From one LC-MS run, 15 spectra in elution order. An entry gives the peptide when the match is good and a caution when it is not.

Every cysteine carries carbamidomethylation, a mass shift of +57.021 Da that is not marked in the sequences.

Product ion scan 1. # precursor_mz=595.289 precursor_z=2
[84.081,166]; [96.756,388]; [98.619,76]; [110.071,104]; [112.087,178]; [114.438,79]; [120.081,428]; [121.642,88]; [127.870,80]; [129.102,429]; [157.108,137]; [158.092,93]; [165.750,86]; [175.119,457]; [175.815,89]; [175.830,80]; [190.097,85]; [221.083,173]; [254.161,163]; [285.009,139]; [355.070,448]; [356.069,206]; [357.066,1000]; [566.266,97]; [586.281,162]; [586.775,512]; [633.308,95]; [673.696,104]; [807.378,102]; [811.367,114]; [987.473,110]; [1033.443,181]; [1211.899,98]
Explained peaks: 112.087 R-NH3 immonium, 120.081 F immonium, 157.108 y1-H2O, 158.092 y1-NH3, 175.119 y1, 254.161 b2, 586.281 precursor-H2O^2, 586.775 precursor-NH3^2, 807.378 y7, 811.367 b7
Assignment: RPENEGQGFR 90%
PTMs: none; Formula: C49H76N18O17; Share of listed intensity explained: 35%; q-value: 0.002; Precursor neutral mass: 1188.563 Da; Order not shown by the fragments: R1-P2, N4-Q7, G8-F9

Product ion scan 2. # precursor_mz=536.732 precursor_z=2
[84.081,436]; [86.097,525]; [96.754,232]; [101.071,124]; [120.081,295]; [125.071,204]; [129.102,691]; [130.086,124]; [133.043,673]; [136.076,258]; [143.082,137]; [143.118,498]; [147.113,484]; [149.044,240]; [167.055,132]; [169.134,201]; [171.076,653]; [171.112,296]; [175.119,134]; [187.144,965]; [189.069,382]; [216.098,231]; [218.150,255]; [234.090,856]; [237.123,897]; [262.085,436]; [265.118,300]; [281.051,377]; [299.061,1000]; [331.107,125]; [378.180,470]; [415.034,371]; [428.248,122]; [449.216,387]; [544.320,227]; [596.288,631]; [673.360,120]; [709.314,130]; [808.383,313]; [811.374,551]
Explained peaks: 84.081 K-NH3 immonium, 101.071 Q immonium, 120.081 F immonium, 129.102 y1-H2O, 130.086 y1-NH3, 133.043 a1, 147.113 y1, 218.150 y2, 234.090 a2, 262.085 b2, 331.107 b3-H2O, 378.180 y3, 449.216 y4, 596.288 y5, 811.374 y7
Assignment: CTSQFACAK 99%
PTMs: only the fixed ones; Formula: C43H69N13O15S2; Share of listed intensity explained: 42%; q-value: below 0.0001; Precursor neutral mass: 1071.449 Da; Order not shown by the fragments: C1-T2, S3-Q4

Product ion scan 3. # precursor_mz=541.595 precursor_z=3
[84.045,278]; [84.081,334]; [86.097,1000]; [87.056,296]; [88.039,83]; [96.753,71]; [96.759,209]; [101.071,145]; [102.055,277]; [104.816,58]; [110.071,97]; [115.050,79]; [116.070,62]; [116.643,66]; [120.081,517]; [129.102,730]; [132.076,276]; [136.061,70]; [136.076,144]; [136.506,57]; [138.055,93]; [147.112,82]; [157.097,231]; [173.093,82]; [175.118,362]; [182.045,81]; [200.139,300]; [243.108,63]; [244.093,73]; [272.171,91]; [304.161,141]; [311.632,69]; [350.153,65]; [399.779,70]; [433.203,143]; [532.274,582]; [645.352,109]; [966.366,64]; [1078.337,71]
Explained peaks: 84.045 E-H2O immonium, 84.081 K-NH3 immonium, 86.097 L/I immonium, 87.056 N immonium, 102.055 E immonium, 175.118 y1, 304.161 y2, 433.203 y3, 532.274 y4, 645.352 y5
Assignment: SKM[Oxidation]EATANELVEER 90%
PTMs: oxidation on M3; Formula: C65H111N19O27S; Share of listed intensity explained: 46%; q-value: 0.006; Precursor neutral mass: 1621.763 Da; Order not shown by the fragments: S1-E9

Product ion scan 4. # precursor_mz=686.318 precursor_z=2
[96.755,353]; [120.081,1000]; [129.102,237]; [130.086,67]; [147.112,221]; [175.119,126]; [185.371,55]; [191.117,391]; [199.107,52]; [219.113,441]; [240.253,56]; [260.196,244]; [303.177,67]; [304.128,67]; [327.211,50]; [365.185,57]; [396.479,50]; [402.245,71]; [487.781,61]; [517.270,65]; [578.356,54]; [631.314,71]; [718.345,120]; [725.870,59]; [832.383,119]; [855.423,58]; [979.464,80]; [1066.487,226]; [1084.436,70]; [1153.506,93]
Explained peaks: 120.081 F immonium, 175.119 y1, 191.117 a2, 219.113 b2, 303.177 y2, 402.245 y3, 517.270 y4, 631.314 y5, 718.345 y6, 832.383 y7, 979.464 y8, 1066.487 y9, 1153.506 y10
Assignment: FASSFNSNDVQR 99%
PTMs: none; Formula: C58H86N18O21; Share of listed intensity explained: 61%; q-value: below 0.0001; Precursor neutral mass: 1370.621 Da; Order not shown by the fragments: F1-A2

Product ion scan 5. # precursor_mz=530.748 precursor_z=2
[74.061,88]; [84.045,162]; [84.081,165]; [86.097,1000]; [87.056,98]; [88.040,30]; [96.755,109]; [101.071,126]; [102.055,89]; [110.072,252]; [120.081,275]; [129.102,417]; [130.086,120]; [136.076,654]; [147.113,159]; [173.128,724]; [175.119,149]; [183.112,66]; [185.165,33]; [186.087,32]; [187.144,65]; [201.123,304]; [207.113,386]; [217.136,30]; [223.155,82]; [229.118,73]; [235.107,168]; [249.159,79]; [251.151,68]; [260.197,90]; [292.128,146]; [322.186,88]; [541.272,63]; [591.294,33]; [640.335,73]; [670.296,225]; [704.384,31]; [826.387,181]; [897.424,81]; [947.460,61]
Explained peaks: 74.061 T immonium, 120.081 F immonium, 136.076 Y immonium, 175.119 y1, 207.113 a2, 235.107 b2, 292.128 b3, 322.186 y2, 670.296 y5, 826.387 y7, 897.424 y8
Assignment: YAGVSTCFR 99%
PTMs: only the fixed ones; Formula: C46H69N13O14S; Share of listed intensity explained: 35%; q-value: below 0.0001; Precursor neutral mass: 1059.481 Da; Order not shown by the fragments: S5-C7

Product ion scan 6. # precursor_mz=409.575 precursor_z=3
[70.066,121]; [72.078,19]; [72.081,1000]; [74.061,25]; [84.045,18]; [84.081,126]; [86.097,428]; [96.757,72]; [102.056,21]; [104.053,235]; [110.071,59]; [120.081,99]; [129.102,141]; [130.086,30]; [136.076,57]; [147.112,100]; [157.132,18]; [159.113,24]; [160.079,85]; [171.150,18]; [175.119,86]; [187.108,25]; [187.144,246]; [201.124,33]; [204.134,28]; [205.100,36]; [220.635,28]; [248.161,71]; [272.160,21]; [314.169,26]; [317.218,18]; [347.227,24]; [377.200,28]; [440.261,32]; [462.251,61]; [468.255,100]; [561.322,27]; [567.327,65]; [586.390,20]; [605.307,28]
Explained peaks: 70.066 P immonium, 72.081 V immonium, 74.061 y1^2, 84.081 K-NH3 immonium, 129.102 y1-H2O, 130.086 y1-NH3, 147.112 y1, 201.124 int VT, 248.161 y2, 272.160 y5-H2O^2, 314.169 int VVD, 347.227 y3, 440.261 a4, 462.251 y4, 468.255 b4, 561.322 y5, 567.327 b5
Assignment: DRPVVVVDVTK 99%
PTMs: none; Formula: C54H95N15O17; Share of listed intensity explained: 54%; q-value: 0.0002; Precursor neutral mass: 1225.703 Da; Order not shown by the fragments: D1-V4

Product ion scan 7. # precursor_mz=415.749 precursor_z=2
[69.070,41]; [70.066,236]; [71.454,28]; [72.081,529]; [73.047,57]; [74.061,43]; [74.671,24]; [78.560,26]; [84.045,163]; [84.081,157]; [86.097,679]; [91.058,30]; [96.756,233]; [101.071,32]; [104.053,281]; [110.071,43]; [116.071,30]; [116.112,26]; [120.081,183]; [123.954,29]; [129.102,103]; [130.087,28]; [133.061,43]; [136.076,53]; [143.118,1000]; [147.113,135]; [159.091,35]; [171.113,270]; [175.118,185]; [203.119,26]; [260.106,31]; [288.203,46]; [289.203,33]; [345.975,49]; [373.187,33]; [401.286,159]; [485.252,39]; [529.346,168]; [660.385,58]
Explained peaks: 72.081 V immonium, 84.045 Q-NH3 immonium, 86.097 L/I immonium, 101.071 Q immonium, 104.053 M immonium, 143.118 a2, 171.113 b2, 175.118 y1, 260.106 int MQ, 288.203 y2, 373.187 int MQL, 401.286 y3, 529.346 y4, 660.385 y5
Assignment: AVMQLIR 98%
PTMs: none; Formula: C36H67N11O9S; Share of listed intensity explained: 68%; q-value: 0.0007; Precursor neutral mass: 829.483 Da; Order not shown by the fragments: A1-V2

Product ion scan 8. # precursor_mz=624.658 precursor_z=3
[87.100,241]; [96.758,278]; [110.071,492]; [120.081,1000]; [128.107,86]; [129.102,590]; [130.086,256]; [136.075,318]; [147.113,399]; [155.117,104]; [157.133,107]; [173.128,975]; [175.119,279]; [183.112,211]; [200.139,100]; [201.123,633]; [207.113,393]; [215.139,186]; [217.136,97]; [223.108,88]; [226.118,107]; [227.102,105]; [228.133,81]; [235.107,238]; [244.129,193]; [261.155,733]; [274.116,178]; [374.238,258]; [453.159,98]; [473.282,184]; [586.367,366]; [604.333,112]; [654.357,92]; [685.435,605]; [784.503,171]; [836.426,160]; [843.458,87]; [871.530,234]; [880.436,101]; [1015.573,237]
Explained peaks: 110.071 H immonium, 129.102 y1-H2O, 130.086 y1-NH3, 136.075 Y immonium, 147.113 y1, 173.128 a2, 183.112 b2-H2O, 200.139 int NI-CO, 201.123 b2, 228.133 int NI, 244.129 y2-NH3, 261.155 y2, 374.238 y3, 453.159 int SSYD, 604.333 y10^2, 836.426 y14^2, 843.458 y7
Assignment: ISSYDVHNINNQLINK 90%
PTMs: none; Formula: C81H130N24O27; Share of listed intensity explained: 51%; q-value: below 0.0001; Precursor neutral mass: 1870.952 Da; Order not shown by the fragments: I1-S2, S3-V6, H7-I9, N10-L13
Probable second peptide in the scan: FSGSSVVIVAQR/2 at m/z 625.35, with 175.119 y1, 235.107 b2, 473.282 y4, 586.367 y5, 685.435 y6, 784.503 y7, 871.530 y8

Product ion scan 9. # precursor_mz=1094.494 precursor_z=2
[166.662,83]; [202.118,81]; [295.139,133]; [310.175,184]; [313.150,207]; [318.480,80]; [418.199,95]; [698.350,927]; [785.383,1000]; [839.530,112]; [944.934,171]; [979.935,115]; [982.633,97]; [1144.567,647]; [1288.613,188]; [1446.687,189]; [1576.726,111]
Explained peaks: 295.139 int PSQ-H2O, 310.175 y2, 313.150 int PSQ, 698.350 y5, 785.383 y6, 1144.567 y9, 1288.613 y11, 1446.687 y13
Assignment: DANPSQEGTGSPYVSPYQYK 90%
PTMs: none; Formula: C96H138N24O35; Share of listed intensity explained: 79%; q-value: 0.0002; Precursor neutral mass: 2186.973 Da; Order not shown by the fragments: D1-E7, G8-T9, G10-S11, P12-V14, P16-Q18, Y19-K20

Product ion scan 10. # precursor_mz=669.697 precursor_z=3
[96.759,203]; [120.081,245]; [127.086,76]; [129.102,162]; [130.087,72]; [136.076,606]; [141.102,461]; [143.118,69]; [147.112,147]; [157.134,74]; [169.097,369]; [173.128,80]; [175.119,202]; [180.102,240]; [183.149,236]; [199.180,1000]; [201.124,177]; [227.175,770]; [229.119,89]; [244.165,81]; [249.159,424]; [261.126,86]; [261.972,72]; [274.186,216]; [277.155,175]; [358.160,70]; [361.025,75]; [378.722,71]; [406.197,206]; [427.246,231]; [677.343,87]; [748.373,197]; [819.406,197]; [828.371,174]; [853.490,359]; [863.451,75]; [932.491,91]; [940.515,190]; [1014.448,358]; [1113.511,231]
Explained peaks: 141.102 a2, 169.097 b2, 175.119 y1, 274.186 y2, 358.160 int EEV, 378.722 y7^2, 427.246 y8^2, 853.490 y8, 863.451 y16^2, 940.515 y9
Assignment: APLSIEEVEVSPPKAGEVR 90%
PTMs: none; Formula: C88H147N23O30; Share of listed intensity explained: 25%; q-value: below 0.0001; Precursor neutral mass: 2006.069 Da; Order not shown by the fragments: A1-P2, S4-V10, P13-E17
Probable second peptide in the scan: YIELAAGSVAGMR/2 at m/z 669.35, with 277.155 b2, 406.197 b3, 677.343 y7, 748.373 y8, 932.491 y10

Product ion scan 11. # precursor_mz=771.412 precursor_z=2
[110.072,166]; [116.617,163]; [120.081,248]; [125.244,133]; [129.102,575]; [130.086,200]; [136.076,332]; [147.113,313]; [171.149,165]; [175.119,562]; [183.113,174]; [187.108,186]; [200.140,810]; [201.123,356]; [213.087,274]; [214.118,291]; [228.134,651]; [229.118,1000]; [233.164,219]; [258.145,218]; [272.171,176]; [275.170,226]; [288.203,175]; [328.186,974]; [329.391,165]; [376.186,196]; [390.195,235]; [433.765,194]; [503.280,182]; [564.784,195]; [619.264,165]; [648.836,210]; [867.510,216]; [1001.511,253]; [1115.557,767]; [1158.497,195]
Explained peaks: 129.102 y1-H2O, 130.086 y1-NH3, 147.113 y1, 200.140 int NL-CO, 201.123 a2, 214.118 int VN, 228.134 int NL, 229.118 b2, 258.145 y2-NH3, 275.170 y2, 328.186 b3, 390.195 y3, 503.280 y4, 648.836 y11-NH3^2, 1001.511 y8, 1115.557 y9
Assignment: LDVVNLQEQLDQK 99%
PTMs: none; Formula: C66H112N18O24; Share of listed intensity explained: 63%; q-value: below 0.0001; Precursor neutral mass: 1540.809 Da; Order not shown by the fragments: L1-D2, L6-Q9

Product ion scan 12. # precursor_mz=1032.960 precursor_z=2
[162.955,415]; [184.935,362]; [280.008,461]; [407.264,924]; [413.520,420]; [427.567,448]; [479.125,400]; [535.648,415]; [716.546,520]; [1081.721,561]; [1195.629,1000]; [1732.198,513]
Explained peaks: 407.264 y3, 1195.629 y10
Assignment: FEEM[Oxidation]SDDPEYSNVVFLK 60%
Precursor neutral mass: 2063.905 Da

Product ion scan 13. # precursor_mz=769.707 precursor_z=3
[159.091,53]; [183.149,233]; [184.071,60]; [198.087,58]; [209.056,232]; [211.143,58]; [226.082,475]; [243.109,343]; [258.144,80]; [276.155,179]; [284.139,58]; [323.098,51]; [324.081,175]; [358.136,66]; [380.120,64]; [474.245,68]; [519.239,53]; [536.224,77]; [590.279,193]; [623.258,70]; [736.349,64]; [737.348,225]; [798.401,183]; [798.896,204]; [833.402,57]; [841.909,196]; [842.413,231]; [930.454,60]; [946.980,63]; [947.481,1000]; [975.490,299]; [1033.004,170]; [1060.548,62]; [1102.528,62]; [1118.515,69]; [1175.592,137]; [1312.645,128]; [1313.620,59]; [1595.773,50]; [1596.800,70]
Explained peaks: 159.091 W immonium, 183.149 int PI-CO, 211.143 int PI, 226.082 b2-NH3, 243.109 b2, 258.144 y2-H2O, 276.155 y2, 284.139 int PW, 358.136 b3, 474.245 y8^2, 519.239 y4, 536.224 int PWHD, 590.279 y5, 737.348 y6, 798.401 y13^2, 798.896 y13^2 13C, 833.402 y7-NH3, 841.909 y14^2, 842.413 y14^2 13C, 930.454 y8-NH3, 946.980 y16^2, 947.481 y8, 975.490 y17^2, 1033.004 y18^2, 1175.592 y10, 1312.645 y11, 1595.773 y13
Assignment: NQDGPISPWHDIPLFANEEK 99%
PTMs: none; Formula: C104H151N27O33; Share of listed intensity explained: 82%; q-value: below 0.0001; Precursor neutral mass: 2306.099 Da; Order not shown by the fragments: N1-Q2, P5-I6, P8-W9, D11-I12, P13-L14, N17-E18, E19-K20

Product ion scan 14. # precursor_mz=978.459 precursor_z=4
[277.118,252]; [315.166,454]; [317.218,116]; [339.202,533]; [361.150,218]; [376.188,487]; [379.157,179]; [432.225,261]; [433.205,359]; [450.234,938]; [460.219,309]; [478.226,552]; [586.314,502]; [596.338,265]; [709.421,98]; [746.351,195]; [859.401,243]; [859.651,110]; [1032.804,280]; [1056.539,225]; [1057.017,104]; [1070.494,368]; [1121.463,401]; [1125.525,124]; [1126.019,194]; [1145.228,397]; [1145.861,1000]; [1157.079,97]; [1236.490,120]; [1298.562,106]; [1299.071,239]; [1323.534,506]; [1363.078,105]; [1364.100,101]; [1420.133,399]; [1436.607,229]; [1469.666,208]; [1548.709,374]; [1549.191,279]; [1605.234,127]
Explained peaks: 315.166 b4, 317.218 y3, 339.202 int PQI, 450.234 a5, 460.219 b5-H2O, 478.226 b5, 586.314 y6, 596.338 int PQISAV, 746.351 y7, 1056.539 b11-NH3, 1121.463 y11, 1125.525 y23^2, 1126.019 y23^2 13C, 1236.490 y12, 1298.562 y26^2, 1299.071 y26^2 13C, 1323.534 y13, 1363.078 y27^2, 1436.607 y14
Assignment: TGVGYPQISAVLECADAAHGLGGHIISDGGCTCPGDVAK 90%
PTMs: only the fixed ones; Formula: C164H260N48O57S3; Share of listed intensity explained: 51%; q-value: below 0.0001; Precursor neutral mass: 3909.807 Da; Order not shown by the fragments: T1-G4, P6-L12, C14-D16, A17-I25, G29-T32, P34-D36, V37-K39

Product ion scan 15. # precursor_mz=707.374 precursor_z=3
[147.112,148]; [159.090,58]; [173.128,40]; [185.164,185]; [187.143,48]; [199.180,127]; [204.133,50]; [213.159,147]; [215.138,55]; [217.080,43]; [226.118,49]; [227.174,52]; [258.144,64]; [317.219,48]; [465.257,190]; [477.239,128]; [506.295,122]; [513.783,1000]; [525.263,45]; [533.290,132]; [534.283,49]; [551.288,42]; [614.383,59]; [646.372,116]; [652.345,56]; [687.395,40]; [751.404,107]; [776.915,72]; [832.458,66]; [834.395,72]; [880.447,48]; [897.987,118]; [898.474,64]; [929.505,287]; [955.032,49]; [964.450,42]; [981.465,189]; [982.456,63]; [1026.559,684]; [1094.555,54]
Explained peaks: 147.112 y1, 159.090 W immonium, 217.080 int SE, 258.144 y2-H2O, 465.257 y8^2, 513.783 y9^2, 533.290 y5, 646.372 y6, 652.345 int PPWLSA, 832.458 y7, 834.395 b7, 929.505 y8, 981.465 b8, 1026.559 y9, 1094.555 b9
Assignment: LKDFSENFLPPWLSAVEK 90%
PTMs: none; Formula: C101H150N22O28; Share of listed intensity explained: 63%; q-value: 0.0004; Precursor neutral mass: 2119.100 Da; Order not shown by the fragments: L1-N7, S14-E17

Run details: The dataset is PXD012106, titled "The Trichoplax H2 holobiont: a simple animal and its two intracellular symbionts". Origin (species): Trichoplax sp. H2. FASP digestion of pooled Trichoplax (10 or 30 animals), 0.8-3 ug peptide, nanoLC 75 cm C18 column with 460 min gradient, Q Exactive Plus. Experimental condition: material: whole animals. Digest: trypsin. Which fragmentation method? HCD.